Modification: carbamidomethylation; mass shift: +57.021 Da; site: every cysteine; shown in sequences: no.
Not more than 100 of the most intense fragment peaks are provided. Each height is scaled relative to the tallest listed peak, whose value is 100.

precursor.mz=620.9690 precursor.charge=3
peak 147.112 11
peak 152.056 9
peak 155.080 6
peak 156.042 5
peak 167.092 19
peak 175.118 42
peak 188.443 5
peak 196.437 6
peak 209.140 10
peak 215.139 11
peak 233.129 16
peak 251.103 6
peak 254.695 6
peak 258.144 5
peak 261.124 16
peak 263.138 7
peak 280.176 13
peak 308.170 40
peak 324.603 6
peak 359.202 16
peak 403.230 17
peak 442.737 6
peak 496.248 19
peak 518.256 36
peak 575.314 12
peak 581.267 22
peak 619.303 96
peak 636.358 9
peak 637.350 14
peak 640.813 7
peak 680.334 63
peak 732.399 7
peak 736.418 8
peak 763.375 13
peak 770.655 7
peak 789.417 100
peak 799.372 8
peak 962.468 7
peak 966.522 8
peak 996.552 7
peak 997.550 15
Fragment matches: y1 at 175.12 | y3 at 403.23 | y4 at 518.26 | y5 at 619.30 | y7 at 789.42 | b7 at 799.37 | int. LT at 215.14
Putative peptide: FQLHSEGLCGLTDLDR
ID confidence: 90%
Could also be: -
Chemical formula: C79H125N23O27S; Theoretical neutral mass: 1859.8836 Da; Measured neutral mass: 1859.885 Da; Order taken from the database: F1-G7, L8-C9, G10-L11, L14-D15

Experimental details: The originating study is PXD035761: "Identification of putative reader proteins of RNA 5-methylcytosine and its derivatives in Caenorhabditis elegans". The sample was obtained from Caenorhabditis elegans. Conditions of this sample: material: whole worm lysate, RNA bait pulldown; time: gravid adult; medium: NGM plates with E. coli HB101. Protease used: trypsin. The experiment used Q Exactive as its mass spectrometer. Multiply charged fragments may be listed at their singly charged m/z, since the data were charge-deconvoluted.